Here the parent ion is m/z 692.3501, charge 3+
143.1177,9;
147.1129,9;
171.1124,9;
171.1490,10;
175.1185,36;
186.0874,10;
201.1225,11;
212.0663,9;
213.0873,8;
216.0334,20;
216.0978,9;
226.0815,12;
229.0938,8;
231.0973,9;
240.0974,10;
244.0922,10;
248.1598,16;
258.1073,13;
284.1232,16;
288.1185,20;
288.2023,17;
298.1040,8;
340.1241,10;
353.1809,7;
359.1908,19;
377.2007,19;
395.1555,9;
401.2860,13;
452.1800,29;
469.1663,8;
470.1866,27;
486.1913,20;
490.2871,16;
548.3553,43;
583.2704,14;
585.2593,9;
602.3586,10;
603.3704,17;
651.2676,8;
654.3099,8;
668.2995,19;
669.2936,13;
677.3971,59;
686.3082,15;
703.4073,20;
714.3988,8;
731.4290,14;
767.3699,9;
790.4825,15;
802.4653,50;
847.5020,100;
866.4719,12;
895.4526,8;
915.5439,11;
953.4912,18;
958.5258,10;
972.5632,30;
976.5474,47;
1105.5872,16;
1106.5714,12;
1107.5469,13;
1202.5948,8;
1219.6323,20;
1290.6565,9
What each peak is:
175.1185 → y1 +R
288.2023 → y2 +L
401.2860 → y3 +L
548.3553 → y4 +F
677.3971 → y5 +E
790.4825 → y6 +L
847.5020 → y7 +G
976.5474 → y8 +E
1105.5872 → y9 +E
1219.6323 → y10 +N
1290.6565 → y11 +A
229.0938 → b2 +NN
486.1913 → b4 +QE
585.2593 → b5 +V
686.3082 → b6 +T
958.5258 → y8-H2O
1202.5948 → y10-NH3
212.0663 → b2-NH3
340.1241 → b3-NH3
469.1663 → b4-NH3
668.2995 → b6-H2O
767.3699 → b7-H2O
143.1177 → int. VA-CO
171.1124 → int. VA
186.0874 → int. AN
201.1225 → int. VT
216.0978 → int. NE-CO
226.0815 → int. NE-H2O
240.0974 → int. QE-H2O
244.0922 → int. NE
258.1073 → int. QE
Sequences that fit:
#1 NNQEVTVANEEGLEFLLR (confident)
Mods: none | Formula: C89H143N25O32 | Precursor mass error: -2.2 ppm | Intensity explained: 54% | Bonds covered: 15 of 17 | Protein match: Cation-transporting P-type ATPase (IGS65_000915, A0AAX1K2Q8) | Residues: 373-390 | Neutral mass: 2074.028 Da

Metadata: The sample was prepared from Streptococcus mutans serotype C. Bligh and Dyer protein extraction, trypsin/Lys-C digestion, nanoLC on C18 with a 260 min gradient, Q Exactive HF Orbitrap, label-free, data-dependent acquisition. Cleaved with trypsin. Instrument for these spectra: Q Exactive HF.